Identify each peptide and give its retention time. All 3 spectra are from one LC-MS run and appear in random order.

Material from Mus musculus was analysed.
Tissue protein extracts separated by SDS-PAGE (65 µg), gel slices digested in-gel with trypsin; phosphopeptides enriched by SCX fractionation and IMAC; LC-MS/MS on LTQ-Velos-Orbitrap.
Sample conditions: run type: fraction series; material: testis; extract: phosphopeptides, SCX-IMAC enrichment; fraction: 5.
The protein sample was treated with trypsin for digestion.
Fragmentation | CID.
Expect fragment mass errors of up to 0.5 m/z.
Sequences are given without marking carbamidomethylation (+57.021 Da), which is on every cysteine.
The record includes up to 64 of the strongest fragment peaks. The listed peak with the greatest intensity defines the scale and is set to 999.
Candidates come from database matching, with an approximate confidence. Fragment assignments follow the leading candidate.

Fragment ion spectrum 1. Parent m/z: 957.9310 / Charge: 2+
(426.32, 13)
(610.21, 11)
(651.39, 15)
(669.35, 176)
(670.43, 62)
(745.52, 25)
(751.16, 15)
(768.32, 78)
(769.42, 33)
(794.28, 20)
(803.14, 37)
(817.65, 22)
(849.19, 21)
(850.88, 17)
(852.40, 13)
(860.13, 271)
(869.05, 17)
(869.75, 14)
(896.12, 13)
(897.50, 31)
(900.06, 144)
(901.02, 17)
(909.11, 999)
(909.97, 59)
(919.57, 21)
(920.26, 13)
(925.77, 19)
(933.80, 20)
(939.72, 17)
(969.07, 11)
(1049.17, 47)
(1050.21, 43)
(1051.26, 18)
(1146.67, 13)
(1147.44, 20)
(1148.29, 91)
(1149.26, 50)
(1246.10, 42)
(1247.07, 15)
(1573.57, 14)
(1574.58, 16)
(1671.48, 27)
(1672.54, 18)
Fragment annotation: 669.35: y6 | 768.32: y7 +V | 897.50: y8 +E | 1671.48: b15 | 745.52: y14-98^2 | 803.14: y15-98^2 | 849.19: b8-98 | 920.26: b9-98 | 1049.17: b10-98 | 1148.29: b11-98 | 1573.57: b15-98 | 909.11: precursor-98^2 | 670.43: y6 13C | 769.42: y7 13C | 1149.26: b11-98 13C | 1574.58: b15-98 13C | 1672.54: b15 13C
Ranked matches:
#1 LVDS[Phospho]DGS[Phospho]LAEVPKEAPK, 99%
Eluted at 39.1 min

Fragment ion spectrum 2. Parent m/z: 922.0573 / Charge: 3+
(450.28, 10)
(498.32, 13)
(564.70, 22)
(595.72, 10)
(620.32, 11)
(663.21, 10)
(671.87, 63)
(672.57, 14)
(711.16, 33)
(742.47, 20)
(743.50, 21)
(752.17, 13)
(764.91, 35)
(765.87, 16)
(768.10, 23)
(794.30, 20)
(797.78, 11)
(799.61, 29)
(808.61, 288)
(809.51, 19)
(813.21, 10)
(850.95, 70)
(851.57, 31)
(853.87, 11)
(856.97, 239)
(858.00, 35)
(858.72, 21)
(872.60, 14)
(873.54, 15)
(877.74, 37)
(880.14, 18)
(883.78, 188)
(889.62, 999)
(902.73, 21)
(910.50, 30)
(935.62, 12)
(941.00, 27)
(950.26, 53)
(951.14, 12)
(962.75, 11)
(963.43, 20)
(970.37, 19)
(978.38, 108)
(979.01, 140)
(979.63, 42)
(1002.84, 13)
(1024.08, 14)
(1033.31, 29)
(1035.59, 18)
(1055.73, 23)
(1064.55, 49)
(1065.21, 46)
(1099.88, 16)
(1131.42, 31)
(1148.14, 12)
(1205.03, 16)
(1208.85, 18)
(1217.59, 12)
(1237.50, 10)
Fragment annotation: 671.87: y13^2 | 764.91: y14^2 +W | 808.61: y15^2 +S | 950.26: y18^2 +PSV | 978.38: y19^2 +G | 1064.55: y21^2 +GD | 883.78: b17^2 | 799.61: y15-18^2 | 941.00: y18-18^2 | 711.16: b8-98 | 768.10: b9-98 | 889.62: precursor-98^3
Ranked matches:
#1 MGS[Phospho]GGS[Phospho]GDGPSVSWSQQTRPAAAVTGR, 99%
Eluted at 41.2 min

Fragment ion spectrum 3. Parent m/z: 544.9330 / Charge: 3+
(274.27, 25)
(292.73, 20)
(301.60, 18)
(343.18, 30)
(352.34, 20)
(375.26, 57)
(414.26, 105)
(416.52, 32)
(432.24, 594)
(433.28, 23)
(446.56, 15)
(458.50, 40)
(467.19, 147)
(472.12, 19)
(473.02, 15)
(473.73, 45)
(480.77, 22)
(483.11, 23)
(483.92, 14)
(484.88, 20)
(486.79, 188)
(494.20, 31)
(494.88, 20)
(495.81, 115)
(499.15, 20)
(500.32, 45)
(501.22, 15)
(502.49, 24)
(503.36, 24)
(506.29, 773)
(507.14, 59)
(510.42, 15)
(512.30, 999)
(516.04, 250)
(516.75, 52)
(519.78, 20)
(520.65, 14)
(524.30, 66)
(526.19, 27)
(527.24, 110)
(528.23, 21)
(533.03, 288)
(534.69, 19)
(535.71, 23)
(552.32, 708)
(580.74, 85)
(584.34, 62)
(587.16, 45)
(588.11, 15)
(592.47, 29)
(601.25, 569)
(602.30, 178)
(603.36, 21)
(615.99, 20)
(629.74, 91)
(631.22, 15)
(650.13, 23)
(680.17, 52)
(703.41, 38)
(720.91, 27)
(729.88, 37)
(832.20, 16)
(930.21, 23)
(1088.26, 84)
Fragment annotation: 274.27: y2 +VR | 375.26: y3 +T | 432.24: y4 +G | 703.41: y7 +TGL | 650.13: b5 | 930.21: b7 +S[Phospho]L | 516.04: b8^2 +T | 1088.26: b9 +G | 601.25: b10^2 +L | 629.74: b11^2 +G | 414.26: y4-18 | 527.24: y5-18 | 584.34: y6-18 | 467.19: b8-98^2 | 495.81: b9-98^2 | 580.74: b11-98^2 | 533.03: y10-18^2 or b4-18 | 552.32: b5-98 or b10-98^2 | 512.30: precursor-98^3 | 433.28: y4 13C | 528.23: y5-18 13C
Ranked matches:
#1 RLS[Phospho]NVS[Phospho]LTGLGTVR, 90%
#2 RLSNVS[Phospho]LT[Phospho]GLGTVR, 5%
Localization is not certain.
Eluted at 46.0 min